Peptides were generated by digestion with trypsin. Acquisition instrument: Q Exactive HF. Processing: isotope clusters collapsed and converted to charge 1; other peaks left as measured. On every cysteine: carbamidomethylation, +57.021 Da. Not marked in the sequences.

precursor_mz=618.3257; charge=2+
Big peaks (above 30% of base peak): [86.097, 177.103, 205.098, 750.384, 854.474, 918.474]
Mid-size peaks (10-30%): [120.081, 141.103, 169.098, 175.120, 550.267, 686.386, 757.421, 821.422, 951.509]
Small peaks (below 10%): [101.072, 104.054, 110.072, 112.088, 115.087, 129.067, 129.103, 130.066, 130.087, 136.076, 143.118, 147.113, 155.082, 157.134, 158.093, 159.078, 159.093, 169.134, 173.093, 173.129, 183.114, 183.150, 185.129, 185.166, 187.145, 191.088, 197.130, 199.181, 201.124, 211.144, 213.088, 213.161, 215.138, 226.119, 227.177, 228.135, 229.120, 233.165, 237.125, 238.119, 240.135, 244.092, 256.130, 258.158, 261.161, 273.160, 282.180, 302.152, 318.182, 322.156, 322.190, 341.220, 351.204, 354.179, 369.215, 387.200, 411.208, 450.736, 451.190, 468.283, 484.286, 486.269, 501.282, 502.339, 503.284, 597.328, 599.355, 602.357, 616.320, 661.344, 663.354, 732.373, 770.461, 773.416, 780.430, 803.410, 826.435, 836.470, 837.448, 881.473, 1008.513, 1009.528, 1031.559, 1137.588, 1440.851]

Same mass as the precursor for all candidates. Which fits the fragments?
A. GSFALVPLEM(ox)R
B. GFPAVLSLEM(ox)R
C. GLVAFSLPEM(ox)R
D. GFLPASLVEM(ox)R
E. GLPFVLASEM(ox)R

Final answer: D, GFLPASLVEM(ox)R. b and y ions matched: 4 for A, 6 for B, 5 for C, 12 for D and 5 for E.

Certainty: secure
Fragment annotation: 86.10 imm. L/I | 104.05 imm. M | 112.09 imm. R-NH3 | 120.08 imm. F | 141.10 PA-CO internal | 158.09 y1-NH3 | 159.08 AS internal | 169.10 PA internal | 173.13 SL-CO internal | 175.12 y1 | 177.10 a2 | 183.11 SL-H2O internal | 183.15 LP-CO internal | 185.17 LV-CO internal | 201.12 SL internal | 205.10 b2 | 211.14 LP internal | 213.16 LV internal | 229.12 VE internal | 233.17 FL-CO internal | 238.12 PAS-H2O internal | 256.13 PAS internal | 258.16 y2-CH4SO | 261.16 FL internal | 282.18 LPA internal | 318.18 b3 | 322.16 y2 | 369.22 LPAS internal | 387.20 y3-CH4SO | 450.74 y8-H2O++ | 468.28 PASLV internal | 486.27 b5 | 550.27 y4 | 597.33 PASLVE internal | 599.36 y5-CH4SO | 663.35 y5 | 686.39 b7 | 732.37 y6-H2O | 750.38 y6 | 757.42 y7-CH4SO | 803.41 y7-H2O | 821.42 y7 | 854.47 y8-CH4SO | 918.47 y8 | 1031.56 y9